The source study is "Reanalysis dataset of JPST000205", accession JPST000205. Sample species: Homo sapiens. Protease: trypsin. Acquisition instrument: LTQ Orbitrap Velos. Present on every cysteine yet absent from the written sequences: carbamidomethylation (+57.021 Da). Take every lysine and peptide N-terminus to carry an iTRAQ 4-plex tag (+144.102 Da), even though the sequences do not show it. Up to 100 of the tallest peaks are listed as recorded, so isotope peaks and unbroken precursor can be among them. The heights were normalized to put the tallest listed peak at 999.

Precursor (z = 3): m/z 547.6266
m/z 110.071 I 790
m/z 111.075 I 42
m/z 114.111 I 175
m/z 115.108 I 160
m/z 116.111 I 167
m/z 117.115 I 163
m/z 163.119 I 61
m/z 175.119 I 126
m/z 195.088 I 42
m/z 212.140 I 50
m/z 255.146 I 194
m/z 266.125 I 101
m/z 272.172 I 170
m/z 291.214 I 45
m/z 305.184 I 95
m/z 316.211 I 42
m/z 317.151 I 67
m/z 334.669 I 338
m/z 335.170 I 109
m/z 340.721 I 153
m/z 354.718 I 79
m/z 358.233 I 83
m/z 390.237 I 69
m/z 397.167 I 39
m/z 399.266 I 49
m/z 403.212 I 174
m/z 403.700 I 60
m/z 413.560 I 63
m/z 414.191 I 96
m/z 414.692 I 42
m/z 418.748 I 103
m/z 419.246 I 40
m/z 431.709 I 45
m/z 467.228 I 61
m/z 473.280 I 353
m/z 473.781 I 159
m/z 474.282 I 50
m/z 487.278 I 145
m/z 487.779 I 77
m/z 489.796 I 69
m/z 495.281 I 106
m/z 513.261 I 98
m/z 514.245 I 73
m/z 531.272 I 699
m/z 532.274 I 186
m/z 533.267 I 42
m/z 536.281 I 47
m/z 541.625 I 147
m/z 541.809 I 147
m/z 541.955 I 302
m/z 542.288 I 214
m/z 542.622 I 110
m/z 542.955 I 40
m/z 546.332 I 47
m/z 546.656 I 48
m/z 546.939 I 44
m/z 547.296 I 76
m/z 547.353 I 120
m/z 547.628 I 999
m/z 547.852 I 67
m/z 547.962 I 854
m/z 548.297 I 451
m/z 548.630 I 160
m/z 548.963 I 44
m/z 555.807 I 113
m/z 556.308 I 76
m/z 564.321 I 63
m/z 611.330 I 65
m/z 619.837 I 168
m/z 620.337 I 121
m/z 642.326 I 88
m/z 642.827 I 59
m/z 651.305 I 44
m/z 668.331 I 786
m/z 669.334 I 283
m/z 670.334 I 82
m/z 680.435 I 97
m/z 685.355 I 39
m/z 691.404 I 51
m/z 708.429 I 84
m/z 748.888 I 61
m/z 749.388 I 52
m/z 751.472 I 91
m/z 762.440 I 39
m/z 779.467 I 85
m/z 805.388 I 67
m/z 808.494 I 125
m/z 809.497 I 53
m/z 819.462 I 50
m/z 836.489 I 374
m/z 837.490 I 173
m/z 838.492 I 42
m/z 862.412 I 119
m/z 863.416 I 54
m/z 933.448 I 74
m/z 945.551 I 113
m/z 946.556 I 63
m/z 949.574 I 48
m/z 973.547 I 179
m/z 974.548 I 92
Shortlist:
* GRPGPVAGHHQMPR	99%
Mods: only the fixed ones
Chemical formula: C67[13C]3H113N26[15N]O17S
Matched intensity: 84%
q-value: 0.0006
From protein: Protein transport protein Sec31A (SEC31A, O94979)
Species: Homo sapiens
Order not fixed by the main ion series: G1-R2, P3-P5
Peak annotations:
- 175.119: y1
- 272.172: y2
- 403.212: y3
- 531.272: y4
- 668.331: y5
- 334.669: y5(2+)
- 805.388: y6
- 862.412: y7
- 431.709: y7(2+)
- 933.448: y8
- 467.228: y8(2+)
- 642.326: y12(2+)
- 358.233: b2
- 305.184: b5(2+)
- 708.429: b6
- 354.718: b6(2+)
- 779.467: b7
- 390.237: b7(2+)
- 836.489: b8
- 418.748: b8(2+)
- 973.547: b9
- 487.278: b9(2+)
- 555.807: b10(2+)
- 619.837: b11(2+)
- 685.355: b12(2+)
- 255.146: y2-NH3
- 513.261: y4-H2O
- 514.245: y4-NH3
- 651.305: y5-NH3
- 495.281: b4-NH3
- 691.404: b6-NH3
- 762.440: b7-NH3
- 819.462: b8-NH3
- 680.435: a6
- 751.472: a7
- 808.494: a8
- 945.551: a9
- 541.625: prec-H2O(3+)
- 541.955: prec-NH3(3+)
- 547.628: prec(3+)
- 195.088: int GH
- 266.125: int HQ
- 397.167: int HQM
- 110.071: imm. H
- 114.111: reporter
- 115.108: reporter
- 116.111: reporter
- 117.115: reporter
- 111.075: imm. H M+1
- 335.170: y5(2+) M+1
- 419.246: b8(2+) M+1
- 487.779: b9(2+) M+1
- 532.274: y4 M+1
- 542.288: prec-NH3(3+) M+1
- 542.622: prec-NH3(3+) M+2
- 542.955: prec-NH3(3+) M+3
- 547.962: prec(3+) M+1
- 548.297: prec(3+) M+2
- 548.630: prec(3+) M+3
- 556.308: b10(2+) M+1
- 620.337: b11(2+) M+1
- 642.827: y12(2+) M+1
- 669.334: y5 M+1
- 670.334: y5 M+2
- 809.497: a8 M+1
- 837.490: b8 M+1
- 838.492: b8 M+2
- 863.416: y7 M+1
- 946.556: a9 M+1
- 974.548: b9 M+1